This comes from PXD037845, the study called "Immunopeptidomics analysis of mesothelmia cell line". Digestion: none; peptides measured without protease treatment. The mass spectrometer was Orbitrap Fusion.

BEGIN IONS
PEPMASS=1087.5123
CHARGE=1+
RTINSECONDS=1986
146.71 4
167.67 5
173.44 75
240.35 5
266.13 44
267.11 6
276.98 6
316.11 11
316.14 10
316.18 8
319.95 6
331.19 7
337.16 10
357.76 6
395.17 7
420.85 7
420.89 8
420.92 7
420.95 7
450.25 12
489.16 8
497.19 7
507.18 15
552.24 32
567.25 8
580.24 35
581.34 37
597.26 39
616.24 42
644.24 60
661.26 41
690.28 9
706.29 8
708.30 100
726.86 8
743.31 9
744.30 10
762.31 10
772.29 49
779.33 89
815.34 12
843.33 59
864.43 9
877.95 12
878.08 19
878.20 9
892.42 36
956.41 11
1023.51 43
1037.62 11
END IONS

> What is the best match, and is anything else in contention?
M[Oxidation]ETEHQALL (almost certain, 99%)

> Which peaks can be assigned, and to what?
int(HQA) 337.16 | int(EHQ) 395.17 | int(HQAL) 450.25 | b_4-H2O 489.16 | b_4 507.18 | b_5-CH4SO 580.24 | y_5 581.34 | a_5 616.24 | b_5 644.24 | b_6-CH4SO 708.30 | a_6 744.30 | b_6 772.29 | b_7-CH4SO 779.33 | a_7 815.34 | b_7 843.33 | b_8-CH4SO 892.42 | b_8 956.41 | p-CH4SO 1023.51

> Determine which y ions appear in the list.
y5.

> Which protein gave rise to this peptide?
Tuftelin (TUFT1, Q9NNX1), residues 239 to 247.

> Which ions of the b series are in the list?
b4, b5, b6, b7 and b8.

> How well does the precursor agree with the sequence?
The calculated m/z equals 1087.5088; accordingly, the error equals +3.2 ppm.